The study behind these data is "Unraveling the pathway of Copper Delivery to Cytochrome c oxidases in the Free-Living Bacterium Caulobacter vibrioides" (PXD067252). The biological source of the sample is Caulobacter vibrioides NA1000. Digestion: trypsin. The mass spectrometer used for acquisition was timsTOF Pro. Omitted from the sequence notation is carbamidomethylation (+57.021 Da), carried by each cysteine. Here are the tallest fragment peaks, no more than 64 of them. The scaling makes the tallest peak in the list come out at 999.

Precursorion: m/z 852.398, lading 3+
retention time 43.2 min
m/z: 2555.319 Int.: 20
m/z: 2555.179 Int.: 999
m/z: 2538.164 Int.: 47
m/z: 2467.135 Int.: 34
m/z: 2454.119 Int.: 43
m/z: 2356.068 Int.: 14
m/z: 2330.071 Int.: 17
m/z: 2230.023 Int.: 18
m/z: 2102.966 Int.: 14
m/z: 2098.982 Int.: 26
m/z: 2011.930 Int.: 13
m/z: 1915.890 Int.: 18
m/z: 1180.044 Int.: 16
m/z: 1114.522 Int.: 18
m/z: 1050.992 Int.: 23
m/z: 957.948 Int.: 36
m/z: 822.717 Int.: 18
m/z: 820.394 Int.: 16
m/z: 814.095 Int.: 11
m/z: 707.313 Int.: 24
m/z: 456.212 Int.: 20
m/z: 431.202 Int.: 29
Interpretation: TPEQWAAIQAHCDNLIFEGFHA
Reliability: fairly confident, 90%
Modifications: only the fixed ones; Elemental formula: C115H163N31O34S; Calculated monoisotopic mass: 2554.1699 Da; Explained intensity: 78%; Cleavages seen: 6 of 21; Protein's organism: Caulobacter vibrioides; Observed mass: 2554.172 Da
Matched peaks: 431.202 = y4, 456.212 = b4, 707.313 = y6, 820.394 = y7, 1114.522 = y19++, 2454.119 = y21, 2555.179 = p